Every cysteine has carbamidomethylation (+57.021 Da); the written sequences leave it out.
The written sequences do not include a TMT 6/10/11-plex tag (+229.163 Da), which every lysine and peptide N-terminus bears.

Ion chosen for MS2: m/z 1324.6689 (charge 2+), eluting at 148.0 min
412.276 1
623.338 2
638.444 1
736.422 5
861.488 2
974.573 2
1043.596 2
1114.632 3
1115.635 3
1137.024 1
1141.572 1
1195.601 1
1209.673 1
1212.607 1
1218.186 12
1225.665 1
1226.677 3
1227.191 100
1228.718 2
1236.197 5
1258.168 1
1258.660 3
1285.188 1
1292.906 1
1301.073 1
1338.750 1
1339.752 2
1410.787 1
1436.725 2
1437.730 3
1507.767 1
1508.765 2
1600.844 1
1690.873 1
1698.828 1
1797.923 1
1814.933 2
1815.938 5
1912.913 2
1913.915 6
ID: S(ph)ILISQNEEIAS(ph)LNEELK
Conf.: 90%
Modifications: phosphorylation on S1 and phosphorylation on S12
Elemental formula: C103[13C]8H190N24[15N]2O43P2
Precursor mass error: +2.6 ppm
Share of listed intensity explained: 22%
Cleavages seen: 6 of 17
From protein: Uncharacterized protein (PF3D7_1227700, Q8I5E1)
Residues: 227-244
Organism: Plasmodium falciparum
Observed mass: 2647.323 Da
Stretches of unproven order: S1-L3, S5-I10, N14-K18
Assignments: {"b4": 736.422, "y8-H3PO4 iso1": 1115.635, "y8-H3PO4": 1114.632, "b10 iso1": 1437.730, "b10": 1436.725, "b11 iso1": 1508.765, "y14": 1912.913, "b10-H3PO4 iso1": 1339.752, "y5": 861.488, "y6": 974.573, "b3": 623.338, "y7-H3PO4": 1043.596, "y14-H3PO4": 1814.933, "y7": 1141.572, "b4-H3PO4": 638.444, "b11": 1507.767, "b10-H3PO4": 1338.750, "b9-H3PO4": 1225.665, "y8": 1212.607, "b2-H3PO4": 412.276}

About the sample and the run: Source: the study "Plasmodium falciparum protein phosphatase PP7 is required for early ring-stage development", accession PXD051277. Derived from Plasmodium falciparum 3D7. The sample: strain: 3D7 DiCre PP7-HA:loxP; material: schizonts (saponin-lysed parasite pellet); medium: RPMI 1640 with Albumax II in human erythrocytes; extract: SMOAC phosphopeptide enrichment, basic reversed-phase fractionation; tmt channels: vehicle (DMSO) vs rapamycin-induced PP7 disruption, 5 each; fraction: fraction 4. Proteins were cut into peptides with trypsin. Setup: Orbitrap Eclipse, CID.